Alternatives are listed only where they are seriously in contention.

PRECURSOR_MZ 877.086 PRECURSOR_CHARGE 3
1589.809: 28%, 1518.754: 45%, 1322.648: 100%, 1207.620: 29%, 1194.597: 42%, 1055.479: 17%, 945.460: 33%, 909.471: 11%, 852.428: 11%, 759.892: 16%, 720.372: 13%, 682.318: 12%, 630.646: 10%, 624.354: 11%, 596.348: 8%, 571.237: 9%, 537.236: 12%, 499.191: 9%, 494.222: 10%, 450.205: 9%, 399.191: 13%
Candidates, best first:
* GPIENLFDHLADPVANNAWSYATN, 0.60
* anything else, 0.40
Labelled peaks:
| m/z | ion |
|---|---|
| 1207.620 | b11 |
| 1322.648 | b12 |
| 759.892 | b14 2+ |
| 1589.809 | b15 |
| 852.428 | b16 2+ |
| 450.205 | y4-H2O |
| 537.236 | y5-H2O |

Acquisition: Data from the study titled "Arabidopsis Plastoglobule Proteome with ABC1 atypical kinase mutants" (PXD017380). The material is from Arabidopsis thaliana. Recorded for this sample: strain: Col-0; time: 2.5 weeks growth; medium: soil, 16 hour photoperiod. The enzyme used for digestion was trypsin. Instrument for these spectra: Q Exactive.